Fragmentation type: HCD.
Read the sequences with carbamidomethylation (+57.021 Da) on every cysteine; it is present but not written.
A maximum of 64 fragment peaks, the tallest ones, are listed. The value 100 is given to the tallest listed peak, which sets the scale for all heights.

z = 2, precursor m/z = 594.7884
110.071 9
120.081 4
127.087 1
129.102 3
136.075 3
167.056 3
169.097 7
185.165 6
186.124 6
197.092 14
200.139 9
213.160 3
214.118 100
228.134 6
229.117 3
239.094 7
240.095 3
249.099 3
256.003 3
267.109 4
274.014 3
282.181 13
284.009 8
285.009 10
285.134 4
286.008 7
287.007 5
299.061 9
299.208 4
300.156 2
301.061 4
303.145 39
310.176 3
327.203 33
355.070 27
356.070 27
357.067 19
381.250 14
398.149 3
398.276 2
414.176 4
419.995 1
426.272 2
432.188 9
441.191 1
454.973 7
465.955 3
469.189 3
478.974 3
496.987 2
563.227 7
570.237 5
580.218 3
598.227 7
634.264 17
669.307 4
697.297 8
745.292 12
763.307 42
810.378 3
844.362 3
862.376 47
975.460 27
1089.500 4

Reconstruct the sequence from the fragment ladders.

Precursor m/z 594.7884 at 2+ works out to 1187.562 Da neutral mass.

y series | from C-terminus | start H2O + H+ (19.018):
y2 303.145: +284.127 = a gap consistent with F + H
y3 432.188: +129.043 = E
y4 563.227: +131.039 = M
y5 634.264: +71.037 = A
y6 763.307: +129.043 = E
y7 862.376: +99.069 = V
y8 975.460: +113.084 = L/I
y9 1089.500: +114.040 = N
How far from the last y ion to MH+? 99.07 = V

Beginning at a proton (1.007), read the b ions from the N-terminus:
b2 214.118: +213.111 = a gap consistent with G + R, or N + V
b3 327.203: +113.085 = L/I
b4 426.272: +99.069 = V

Combined: VNLVEAME[284.127]. These steps give only the mass of each gap. I and L are not distinguished.

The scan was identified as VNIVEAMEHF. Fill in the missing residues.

284.127 = HF (calculated 284.127)
Calculated mass 1187.564 Da; observed 1187.562 Da.

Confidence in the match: 0.99
What each peak is: 303.15 [y2], 432.19 [y3], 563.23 [y4], 634.26 [y5], 763.31 [y6], 862.38 [y7], 975.46 [y8], 1089.50 [y9], 214.12 [b2], 327.20 [b3], 426.27 [b4], 285.13 [y2-H2O], 414.18 [y3-H2O], 745.29 [y6-H2O], 844.36 [y7-H2O], 197.09 [b2-NH3], 310.18 [b3-NH3], 186.12 [a2], 299.21 [a3], 398.28 [a4], 185.17 [IV-CO internal], 200.14 [NI-CO internal], 213.16 [IV internal], 228.13 [NI internal], 229.12 [VE internal], 249.10 [EH-H2O internal], 267.11 [EH internal], 300.16 [VEA internal], 398.15 [MEH internal], 469.19 [AMEH internal], 110.07 [imm H], 120.08 [imm F]